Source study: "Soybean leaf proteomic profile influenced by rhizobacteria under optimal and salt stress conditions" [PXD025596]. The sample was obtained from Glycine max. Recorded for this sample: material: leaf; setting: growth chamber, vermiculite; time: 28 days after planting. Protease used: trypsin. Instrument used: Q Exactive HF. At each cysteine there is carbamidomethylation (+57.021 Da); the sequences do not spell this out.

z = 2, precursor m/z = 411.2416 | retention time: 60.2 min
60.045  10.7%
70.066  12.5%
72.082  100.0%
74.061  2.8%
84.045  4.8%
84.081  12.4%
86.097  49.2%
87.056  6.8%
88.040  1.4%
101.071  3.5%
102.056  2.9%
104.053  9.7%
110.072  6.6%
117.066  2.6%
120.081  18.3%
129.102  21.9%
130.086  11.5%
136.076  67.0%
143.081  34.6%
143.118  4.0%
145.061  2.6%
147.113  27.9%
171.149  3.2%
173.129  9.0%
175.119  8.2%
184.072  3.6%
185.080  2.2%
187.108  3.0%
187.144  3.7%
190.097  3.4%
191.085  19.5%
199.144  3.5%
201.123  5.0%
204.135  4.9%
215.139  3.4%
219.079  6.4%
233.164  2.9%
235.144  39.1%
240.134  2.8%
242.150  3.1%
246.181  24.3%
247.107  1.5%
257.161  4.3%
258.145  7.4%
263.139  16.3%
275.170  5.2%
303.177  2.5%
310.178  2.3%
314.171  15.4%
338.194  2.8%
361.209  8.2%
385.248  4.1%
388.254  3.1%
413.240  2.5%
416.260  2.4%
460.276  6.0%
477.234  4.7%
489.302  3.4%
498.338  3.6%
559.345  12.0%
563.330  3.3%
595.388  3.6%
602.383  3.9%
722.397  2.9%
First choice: VYVVDVK (99%)
Chemical formula: C39H64N8O11
Matched intensity: 55%
Neutral mass: 820.469 Da
Order not fixed by the main ion series: V1-Y2
Explained peaks:
m/z 72.08: imm(V)
m/z 84.08: imm(K-NH3)
m/z 88.04: imm(D)
m/z 129.10: y1-H2O
m/z 130.09: y1-NH3
m/z 136.08: imm(Y)
m/z 147.11: y1
m/z 171.15: internal-VV-CO
m/z 199.14: internal-VV
m/z 235.14: a2
m/z 246.18: y2
m/z 263.14: b2
m/z 314.17: internal-VVD
m/z 361.21: y3
m/z 413.24: internal-VVDV
m/z 460.28: y4
m/z 477.23: internal-YVVD
m/z 559.35: y5